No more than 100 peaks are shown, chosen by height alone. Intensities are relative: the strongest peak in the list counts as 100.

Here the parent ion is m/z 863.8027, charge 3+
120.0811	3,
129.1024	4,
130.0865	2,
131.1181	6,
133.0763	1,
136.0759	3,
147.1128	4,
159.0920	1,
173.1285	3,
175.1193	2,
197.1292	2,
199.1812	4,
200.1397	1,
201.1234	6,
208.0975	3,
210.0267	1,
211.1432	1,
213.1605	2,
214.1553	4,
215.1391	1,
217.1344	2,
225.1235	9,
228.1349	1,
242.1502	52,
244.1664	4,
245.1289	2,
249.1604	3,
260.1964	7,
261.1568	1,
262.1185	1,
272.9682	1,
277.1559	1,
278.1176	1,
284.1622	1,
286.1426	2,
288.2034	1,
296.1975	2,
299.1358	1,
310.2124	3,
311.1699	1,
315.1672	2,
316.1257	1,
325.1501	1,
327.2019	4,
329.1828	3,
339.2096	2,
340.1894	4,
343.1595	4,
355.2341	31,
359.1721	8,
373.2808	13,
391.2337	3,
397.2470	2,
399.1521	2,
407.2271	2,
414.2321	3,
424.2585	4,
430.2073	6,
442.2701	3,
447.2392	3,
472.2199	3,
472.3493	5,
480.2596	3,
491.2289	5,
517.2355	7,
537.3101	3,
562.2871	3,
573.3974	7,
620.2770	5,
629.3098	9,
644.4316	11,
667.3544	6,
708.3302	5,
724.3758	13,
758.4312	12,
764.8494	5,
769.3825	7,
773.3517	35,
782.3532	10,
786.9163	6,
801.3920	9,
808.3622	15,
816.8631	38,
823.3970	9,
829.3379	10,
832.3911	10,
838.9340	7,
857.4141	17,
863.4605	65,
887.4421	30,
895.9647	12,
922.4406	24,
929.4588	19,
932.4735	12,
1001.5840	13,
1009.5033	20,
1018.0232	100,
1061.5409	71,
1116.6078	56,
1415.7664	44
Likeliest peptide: LQLLSPFNAW(+3.99)NGKDIEDATVLIK
ID confidence: probable
Mods: oxidation to kynurenine on W10
Molecular formula: C118H189N29O36
Calculated mass: 2588.3850 Da
Precursor error: +0.5 ppm
Share of listed intensity explained: 55%
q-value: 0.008
Neutral mass: 2588.386 Da
Interpreted peaks:
147.1128 y1
260.1964 y2
373.2808 y3
472.3493 y4
573.3974 y5
644.4316 y6
1001.5840 y9
1116.6078 y10
1415.7664 y13
838.9340 y15++
895.9647 y16++
1018.0232 y18++
1061.5409 y19++
242.1502 b2
355.2341 b3
129.1024 y1-H2O
130.0865 y1-NH3
887.4421 y16-NH3++
1009.5033 y18-NH3++
225.1235 b2-NH3
214.1553 a2
173.1285 int LS-CO
201.1234 int LS
213.1605 int VL
217.1344 int PF-CO
245.1289 int PF
262.1185 int FN
359.1721 int PFN
414.2321 int GKDI
430.2073 int PFNA
620.2770 int PFNAW(+3.99)
120.0811 immonium F
159.0920 immonium W

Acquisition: In terms of species, the sample is from Polytomella sp. SAG 198.80. Sample details: strain: SAG 198.80; material: cells; medium: HBP medium with butyrate (1 gC/L); time: exponential growth phase. Proteins were digested with trypsin. Source instrument: Q Exactive HF.